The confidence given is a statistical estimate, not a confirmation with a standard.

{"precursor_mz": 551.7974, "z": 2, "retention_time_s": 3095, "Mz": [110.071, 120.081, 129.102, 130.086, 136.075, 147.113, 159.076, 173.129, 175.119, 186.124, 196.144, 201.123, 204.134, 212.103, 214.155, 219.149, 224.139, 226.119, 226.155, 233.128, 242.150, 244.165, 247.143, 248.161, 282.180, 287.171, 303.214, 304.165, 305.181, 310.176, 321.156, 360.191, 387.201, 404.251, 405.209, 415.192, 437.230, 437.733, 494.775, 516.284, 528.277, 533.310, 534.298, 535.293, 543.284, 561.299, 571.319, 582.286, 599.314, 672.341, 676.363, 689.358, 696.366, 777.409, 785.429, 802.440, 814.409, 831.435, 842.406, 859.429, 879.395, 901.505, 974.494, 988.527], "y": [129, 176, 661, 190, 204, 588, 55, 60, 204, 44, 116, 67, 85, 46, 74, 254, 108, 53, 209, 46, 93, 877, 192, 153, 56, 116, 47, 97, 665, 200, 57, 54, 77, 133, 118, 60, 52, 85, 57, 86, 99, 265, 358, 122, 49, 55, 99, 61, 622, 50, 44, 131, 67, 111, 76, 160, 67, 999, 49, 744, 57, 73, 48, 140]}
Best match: REELAPYPK
Est. probability: 99%
Competing matches: n/a
Modifications: none
Molecular formula: C50H79N13O15
Explained intensity: 51%
Cleavages seen: 6 of 8
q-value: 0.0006
Protein match: Polyglutamine-binding protein 1 (Pqbp1, Q91VJ5)
Location: 179-187
Taxon: Mus musculus
Observed mass: 1101.580 Da
Order not fixed by the main ion series: R1-E3
Interpreted peaks: 129.102 [y1-18], 130.086 [y1-17], 136.075 [imm(Y)], 147.113 [y1], 226.155 [y2-18], 244.165 [y2], 282.180 [int(LAP)], 387.201 [a3], 415.192 [b3], 528.277 [b4], 543.284 [precursor-17(2+)], 571.319 [a5], 582.286 [b5-17], 599.314 [b5], 696.366 [b6], 831.435 [a7], 842.406 [b7-17], 859.429 [b7]

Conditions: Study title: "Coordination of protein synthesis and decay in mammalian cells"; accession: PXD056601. Taxon: Mus musculus. Digestion enzyme: trypsin. Instrument: Orbitrap Exploris 480, HCD.